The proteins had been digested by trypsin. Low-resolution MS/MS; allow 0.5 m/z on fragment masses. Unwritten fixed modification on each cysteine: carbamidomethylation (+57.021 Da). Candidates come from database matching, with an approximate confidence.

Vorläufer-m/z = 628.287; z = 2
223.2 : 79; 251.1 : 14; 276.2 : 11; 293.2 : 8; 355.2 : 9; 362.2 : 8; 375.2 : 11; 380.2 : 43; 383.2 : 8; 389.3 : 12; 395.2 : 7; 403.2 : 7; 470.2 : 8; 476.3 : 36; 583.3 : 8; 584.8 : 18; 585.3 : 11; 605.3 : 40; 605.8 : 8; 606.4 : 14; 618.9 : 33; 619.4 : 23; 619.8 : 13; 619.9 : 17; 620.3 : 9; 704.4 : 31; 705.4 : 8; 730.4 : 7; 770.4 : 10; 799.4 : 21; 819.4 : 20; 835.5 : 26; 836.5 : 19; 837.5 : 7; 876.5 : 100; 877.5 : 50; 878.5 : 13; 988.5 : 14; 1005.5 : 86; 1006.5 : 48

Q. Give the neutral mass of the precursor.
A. 1254.559 Da, found by subtracting 1.00728 from the m/z and multiplying the difference by 2.

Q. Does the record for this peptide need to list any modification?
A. None to report.

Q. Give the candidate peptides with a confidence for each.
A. SYEGDVESIEK (confident, 99%)

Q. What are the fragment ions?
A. 276.2 y2 +EK, 389.3 y3 +I, 476.3 y4 +S, 605.3 y5 +E, 704.4 y6 +V, 819.4 y7 +D, 876.5 y8 +G, 1005.5 y9 +E, 584.8 y10^2 +Y, 251.1 b2 +SY, 380.2 b3 +E, 988.5 y9-NH3, 362.2 b3-H2O, 223.2 a2, 618.9 prec-H2O^2, 705.4 y6 isotope, 877.5 y8 isotope, 1006.5 y9 isotope

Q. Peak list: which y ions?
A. y2, y3, y4, y5, y6, y7, y8, y9 and y10.

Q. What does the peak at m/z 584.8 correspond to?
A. It is y10^2 at m/z 584.8: the last 10 residues (YEGDVESIEK), charge 2+.

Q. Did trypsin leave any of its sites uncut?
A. Missed cleavages: none.

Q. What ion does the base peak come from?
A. The peak at m/z 876.5 belongs to y8, i.e. the last 8 residues (GDVESIEK), charge 1+.